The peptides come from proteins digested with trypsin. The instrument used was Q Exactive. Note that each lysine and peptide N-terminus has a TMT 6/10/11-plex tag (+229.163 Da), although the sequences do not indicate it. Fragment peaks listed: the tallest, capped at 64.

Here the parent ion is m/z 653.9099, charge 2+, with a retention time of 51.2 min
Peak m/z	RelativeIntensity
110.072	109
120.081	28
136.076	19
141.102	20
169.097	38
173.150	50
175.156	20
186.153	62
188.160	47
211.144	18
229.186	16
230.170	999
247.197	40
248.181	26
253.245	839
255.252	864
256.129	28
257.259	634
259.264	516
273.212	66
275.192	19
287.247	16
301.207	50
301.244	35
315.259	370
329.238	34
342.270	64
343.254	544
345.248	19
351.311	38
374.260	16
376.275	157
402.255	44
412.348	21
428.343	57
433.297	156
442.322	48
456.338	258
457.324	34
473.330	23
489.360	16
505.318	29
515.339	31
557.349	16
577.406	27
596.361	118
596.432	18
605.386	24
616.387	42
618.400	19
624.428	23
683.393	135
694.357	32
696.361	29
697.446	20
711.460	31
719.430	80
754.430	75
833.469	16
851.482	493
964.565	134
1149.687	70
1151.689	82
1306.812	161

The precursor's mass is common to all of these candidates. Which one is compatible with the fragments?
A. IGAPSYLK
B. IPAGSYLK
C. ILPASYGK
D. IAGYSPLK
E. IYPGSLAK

ILPASYGK, choice C. Matching b and y ions: 4 for A, 4 for B, 11 for C, 4 for D and 3 for E.

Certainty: near certain, 99%
Annotation: 136.08: imm Y | 230.17: intact tag | 256.13: int. PAS | 315.26: a1 | 343.25: b1 | 376.28: y1 | 428.34: a2 | 433.30: y2 | 456.34: b2 | 596.36: y3 | 596.43: a4 | 624.43: b4 | 683.39: y4 | 711.46: b5 | 754.43: y5 | 833.47: y6-H2O | 851.48: y6 | 964.57: y7 | 1306.81: precursor